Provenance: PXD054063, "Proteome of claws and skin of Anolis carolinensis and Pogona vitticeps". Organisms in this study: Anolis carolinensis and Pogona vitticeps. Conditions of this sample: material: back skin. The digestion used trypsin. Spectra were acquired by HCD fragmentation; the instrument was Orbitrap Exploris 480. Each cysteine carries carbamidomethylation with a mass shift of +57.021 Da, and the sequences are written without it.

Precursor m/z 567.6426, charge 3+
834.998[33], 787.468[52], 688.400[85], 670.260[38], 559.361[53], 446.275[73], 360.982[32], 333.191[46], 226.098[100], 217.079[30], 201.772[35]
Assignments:
m/z 333.191: y3
m/z 446.275: y4
m/z 559.361: y5
m/z 688.400: y6
m/z 787.468: y7
m/z 670.260: b7-H2O
Likeliest peptide: GLGTDEDILVEILASR
Assignment confidence: highly likely
Modified residues: none
Calculated monoisotopic mass: 1699.8992 Da
Precursor error: +4.0 ppm
Intensity explained: 60%
Bond coverage: 5 of 15
Order taken from the database: G1-L9, A14-R16